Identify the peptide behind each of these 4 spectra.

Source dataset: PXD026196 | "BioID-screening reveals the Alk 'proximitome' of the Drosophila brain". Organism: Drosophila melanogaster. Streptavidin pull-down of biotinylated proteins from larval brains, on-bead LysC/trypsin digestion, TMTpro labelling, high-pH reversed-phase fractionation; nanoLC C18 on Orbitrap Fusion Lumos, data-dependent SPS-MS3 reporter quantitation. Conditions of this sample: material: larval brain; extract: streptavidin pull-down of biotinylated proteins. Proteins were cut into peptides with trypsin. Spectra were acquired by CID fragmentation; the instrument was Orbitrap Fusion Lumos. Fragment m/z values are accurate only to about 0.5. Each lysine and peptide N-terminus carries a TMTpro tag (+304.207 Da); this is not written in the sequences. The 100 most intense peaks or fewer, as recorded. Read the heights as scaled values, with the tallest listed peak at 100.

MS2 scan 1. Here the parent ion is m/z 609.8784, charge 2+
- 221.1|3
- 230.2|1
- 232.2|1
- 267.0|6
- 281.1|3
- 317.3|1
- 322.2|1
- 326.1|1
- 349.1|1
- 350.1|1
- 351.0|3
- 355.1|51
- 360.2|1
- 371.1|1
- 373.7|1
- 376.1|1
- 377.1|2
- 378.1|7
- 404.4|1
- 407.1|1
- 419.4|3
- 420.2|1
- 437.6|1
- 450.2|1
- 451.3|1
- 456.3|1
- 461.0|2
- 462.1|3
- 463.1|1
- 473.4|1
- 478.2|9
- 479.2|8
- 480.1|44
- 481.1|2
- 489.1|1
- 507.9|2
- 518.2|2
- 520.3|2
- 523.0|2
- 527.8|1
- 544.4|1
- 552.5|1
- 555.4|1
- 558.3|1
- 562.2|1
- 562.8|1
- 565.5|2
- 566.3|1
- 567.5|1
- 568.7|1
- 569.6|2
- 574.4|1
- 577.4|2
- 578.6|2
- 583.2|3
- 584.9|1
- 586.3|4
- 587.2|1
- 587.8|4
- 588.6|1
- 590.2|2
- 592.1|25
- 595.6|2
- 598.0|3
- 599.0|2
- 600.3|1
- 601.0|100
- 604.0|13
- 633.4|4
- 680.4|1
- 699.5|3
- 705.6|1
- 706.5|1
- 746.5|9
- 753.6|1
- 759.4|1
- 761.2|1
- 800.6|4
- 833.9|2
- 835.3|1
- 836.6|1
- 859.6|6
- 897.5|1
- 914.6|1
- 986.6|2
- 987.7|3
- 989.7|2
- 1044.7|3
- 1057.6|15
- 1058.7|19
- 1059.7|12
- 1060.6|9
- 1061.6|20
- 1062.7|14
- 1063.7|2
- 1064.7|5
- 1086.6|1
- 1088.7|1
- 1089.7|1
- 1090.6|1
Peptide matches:
1. NTLLLQGR 0.99
Modifications: only the fixed ones; Calculated mass: 1217.7417 Da; Protein's organism: Drosophila melanogaster; Stretches of unproven order: none
Assignments:
m/z 419.4: b1
m/z 520.3: b2
m/z 586.3: y5
m/z 587.2: y5 M+1
m/z 601.0: precursor-H2O++
m/z 633.4: b3
m/z 699.5: y6
m/z 746.5: b4
m/z 800.6: y7
m/z 859.6: b5
m/z 987.7: b6
m/z 1044.7: b7

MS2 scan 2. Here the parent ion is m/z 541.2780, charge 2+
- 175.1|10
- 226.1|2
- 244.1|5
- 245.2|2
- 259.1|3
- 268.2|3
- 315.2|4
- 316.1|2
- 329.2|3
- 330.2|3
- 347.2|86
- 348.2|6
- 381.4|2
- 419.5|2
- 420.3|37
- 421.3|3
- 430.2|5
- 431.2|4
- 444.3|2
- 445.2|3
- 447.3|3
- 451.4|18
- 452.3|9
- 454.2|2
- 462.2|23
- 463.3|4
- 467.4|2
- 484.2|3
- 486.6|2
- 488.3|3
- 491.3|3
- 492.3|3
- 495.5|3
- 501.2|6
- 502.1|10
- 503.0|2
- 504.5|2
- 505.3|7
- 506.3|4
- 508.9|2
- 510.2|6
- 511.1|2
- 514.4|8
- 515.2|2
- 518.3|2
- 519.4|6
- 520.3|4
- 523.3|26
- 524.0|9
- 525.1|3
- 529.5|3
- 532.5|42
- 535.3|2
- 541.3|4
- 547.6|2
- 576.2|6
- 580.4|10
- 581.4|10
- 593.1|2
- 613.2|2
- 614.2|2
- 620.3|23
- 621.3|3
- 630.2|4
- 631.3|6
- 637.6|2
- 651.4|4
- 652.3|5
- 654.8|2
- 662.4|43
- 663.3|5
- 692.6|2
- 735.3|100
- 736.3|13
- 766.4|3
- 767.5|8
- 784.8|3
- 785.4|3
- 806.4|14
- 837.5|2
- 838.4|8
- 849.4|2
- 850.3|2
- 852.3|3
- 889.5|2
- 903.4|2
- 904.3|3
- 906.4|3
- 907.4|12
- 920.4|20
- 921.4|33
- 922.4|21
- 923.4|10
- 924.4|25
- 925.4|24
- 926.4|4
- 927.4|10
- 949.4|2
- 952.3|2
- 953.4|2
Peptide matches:
1. DAEDATR 0.98
Modifications: only the fixed ones; Calculated mass: 1080.5372 Da; Stretches of unproven order: none
Assignments:
m/z 175.1: y1
m/z 259.1: y2-NH3
m/z 330.2: y3-NH3
m/z 347.2: y3
m/z 420.3: b1
m/z 421.3: b1 M+1
m/z 445.2: y4-NH3
m/z 462.2: y4
m/z 491.3: b2
m/z 532.5: precursor-H2O++
m/z 620.3: b3
m/z 621.3: b3 M+1
m/z 662.4: y6
m/z 663.3: y6 M+1
m/z 735.3: b4
m/z 736.3: b4 M+1
m/z 806.4: b5
m/z 889.5: b6-H2O
m/z 907.4: b6

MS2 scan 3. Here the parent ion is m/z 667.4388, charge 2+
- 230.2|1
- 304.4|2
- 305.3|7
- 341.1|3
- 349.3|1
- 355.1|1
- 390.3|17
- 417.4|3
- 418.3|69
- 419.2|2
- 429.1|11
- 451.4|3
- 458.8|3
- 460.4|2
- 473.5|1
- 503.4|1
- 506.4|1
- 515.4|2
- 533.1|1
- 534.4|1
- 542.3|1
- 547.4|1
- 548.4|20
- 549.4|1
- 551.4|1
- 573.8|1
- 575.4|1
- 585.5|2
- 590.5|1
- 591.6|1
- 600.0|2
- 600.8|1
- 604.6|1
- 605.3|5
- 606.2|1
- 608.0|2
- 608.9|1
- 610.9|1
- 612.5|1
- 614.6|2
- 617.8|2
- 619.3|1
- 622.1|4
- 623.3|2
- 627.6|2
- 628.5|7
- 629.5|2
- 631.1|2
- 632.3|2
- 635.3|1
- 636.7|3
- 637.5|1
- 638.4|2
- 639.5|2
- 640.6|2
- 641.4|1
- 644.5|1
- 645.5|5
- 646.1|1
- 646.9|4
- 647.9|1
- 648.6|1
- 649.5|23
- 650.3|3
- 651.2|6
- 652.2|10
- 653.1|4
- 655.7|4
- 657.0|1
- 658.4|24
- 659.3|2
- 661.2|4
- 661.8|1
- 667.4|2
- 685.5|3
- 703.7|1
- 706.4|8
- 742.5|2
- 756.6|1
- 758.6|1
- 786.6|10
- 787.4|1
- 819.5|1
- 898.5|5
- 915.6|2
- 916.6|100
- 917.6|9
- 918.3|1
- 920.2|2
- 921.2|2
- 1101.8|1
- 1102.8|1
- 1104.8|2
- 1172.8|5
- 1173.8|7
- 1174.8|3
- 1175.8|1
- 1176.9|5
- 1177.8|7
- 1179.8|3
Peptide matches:
1. IPLGTPK 0.98
Modifications: only the fixed ones; Calculated mass: 1332.8626 Da; Protein's organism: Drosophila melanogaster; Stretches of unproven order: P2-L3
Assignments:
m/z 390.3: a1
m/z 418.3: b1
m/z 419.2: b1 M+1
m/z 451.4: y1
m/z 458.8: y6++
m/z 548.4: y2
m/z 549.4: y2 M+1
m/z 628.5: b3
m/z 629.5: b3 M+1
m/z 649.5: y3
m/z 650.3: y3 M+1
m/z 658.4: precursor-H2O++
m/z 685.5: b4
m/z 706.4: y4
m/z 786.6: b5
m/z 787.4: b5 M+1
m/z 898.5: y6-H2O
m/z 916.6: y6
m/z 917.6: y6 M+1

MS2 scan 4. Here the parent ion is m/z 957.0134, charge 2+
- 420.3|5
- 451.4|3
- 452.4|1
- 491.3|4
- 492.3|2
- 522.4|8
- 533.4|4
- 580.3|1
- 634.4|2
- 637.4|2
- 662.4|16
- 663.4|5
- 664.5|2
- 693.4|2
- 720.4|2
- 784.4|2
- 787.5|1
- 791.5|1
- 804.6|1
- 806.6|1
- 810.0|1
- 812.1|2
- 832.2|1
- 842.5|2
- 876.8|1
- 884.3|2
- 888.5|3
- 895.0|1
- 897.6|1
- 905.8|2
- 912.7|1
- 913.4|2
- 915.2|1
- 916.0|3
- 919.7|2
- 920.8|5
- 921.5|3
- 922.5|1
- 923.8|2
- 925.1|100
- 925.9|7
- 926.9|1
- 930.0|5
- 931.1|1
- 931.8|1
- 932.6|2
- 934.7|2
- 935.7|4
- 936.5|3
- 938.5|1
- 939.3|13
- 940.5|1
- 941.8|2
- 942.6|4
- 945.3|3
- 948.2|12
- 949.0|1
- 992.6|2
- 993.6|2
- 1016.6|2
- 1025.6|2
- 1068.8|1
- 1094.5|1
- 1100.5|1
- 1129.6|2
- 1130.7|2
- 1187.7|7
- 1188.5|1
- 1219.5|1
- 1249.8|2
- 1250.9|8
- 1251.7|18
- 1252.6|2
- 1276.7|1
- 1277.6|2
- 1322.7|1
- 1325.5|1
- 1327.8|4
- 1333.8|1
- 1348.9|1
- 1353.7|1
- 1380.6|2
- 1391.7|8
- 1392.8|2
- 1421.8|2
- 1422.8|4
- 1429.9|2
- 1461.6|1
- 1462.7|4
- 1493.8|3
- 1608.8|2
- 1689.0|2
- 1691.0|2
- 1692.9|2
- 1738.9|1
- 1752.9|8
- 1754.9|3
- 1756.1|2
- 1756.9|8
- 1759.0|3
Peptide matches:
1. DLEPEQLM[+15.9949]DAK 0.99
Modifications: oxidation on M8; Calculated mass: 1912.0109 Da; Stretches of unproven order: P4-E5, Q6-L7, M8-D9
Assignments:
m/z 420.3: b1
m/z 451.4: y1
m/z 522.4: y2
m/z 533.4: b2
m/z 634.4: a3
m/z 662.4: b3
m/z 663.4: b3 M+1
m/z 784.4: y4
m/z 888.5: b5
m/z 948.2: precursor-H2O++
m/z 1025.6: y6
m/z 1129.6: b7
m/z 1130.7: b7 M+1
m/z 1251.7: y8
m/z 1252.6: y8 M+1
m/z 1391.7: b9
m/z 1392.8: b9 M+1
m/z 1462.7: b10
m/z 1493.8: y10